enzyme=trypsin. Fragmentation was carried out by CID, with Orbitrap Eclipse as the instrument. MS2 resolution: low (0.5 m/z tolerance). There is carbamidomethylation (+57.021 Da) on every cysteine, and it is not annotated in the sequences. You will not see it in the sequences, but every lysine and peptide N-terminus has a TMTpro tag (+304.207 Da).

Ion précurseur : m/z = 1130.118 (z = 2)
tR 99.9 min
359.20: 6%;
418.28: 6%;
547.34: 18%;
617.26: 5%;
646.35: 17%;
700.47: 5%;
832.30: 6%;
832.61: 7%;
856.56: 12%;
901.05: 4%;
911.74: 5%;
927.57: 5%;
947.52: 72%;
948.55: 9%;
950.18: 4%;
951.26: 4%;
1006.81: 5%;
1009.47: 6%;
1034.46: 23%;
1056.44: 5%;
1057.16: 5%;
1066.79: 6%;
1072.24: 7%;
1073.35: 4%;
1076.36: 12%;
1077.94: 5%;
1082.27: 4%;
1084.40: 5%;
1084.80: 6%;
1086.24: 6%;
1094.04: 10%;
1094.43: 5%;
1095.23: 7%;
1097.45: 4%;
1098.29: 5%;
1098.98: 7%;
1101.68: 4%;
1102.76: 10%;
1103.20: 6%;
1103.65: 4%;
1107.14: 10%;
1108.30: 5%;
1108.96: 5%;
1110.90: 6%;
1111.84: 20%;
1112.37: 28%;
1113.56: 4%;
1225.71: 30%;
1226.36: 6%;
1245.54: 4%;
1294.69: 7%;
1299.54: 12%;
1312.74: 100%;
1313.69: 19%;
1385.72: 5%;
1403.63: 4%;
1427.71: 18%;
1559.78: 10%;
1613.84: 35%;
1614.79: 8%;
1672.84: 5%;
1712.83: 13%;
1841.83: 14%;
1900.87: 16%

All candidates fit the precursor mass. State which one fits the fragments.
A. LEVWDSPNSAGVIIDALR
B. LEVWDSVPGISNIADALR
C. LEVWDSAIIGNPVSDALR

A fits best. How many b and y ions does each candidate match? 21 for A, 15 for B and 15 for C.

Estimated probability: 0.99
Assigned peaks: 359.20 y3, 418.28 b1, 547.34 b2, 646.35 b3, 700.47 y6, 832.61 b4, 856.56 y8, 927.57 y9, 947.52 b5, 948.55 b5 isotope, 1034.46 b6, 1225.71 y12, 1245.54 b8, 1294.69 y13-H2O, 1312.74 y13, 1313.69 y13 isotope, 1385.72 b10-H2O, 1403.63 b10, 1427.71 y14, 1559.78 b12, 1613.84 y15, 1614.79 y15 isotope, 1672.84 b13, 1712.83 y16, 1841.83 y17, 1900.87 b15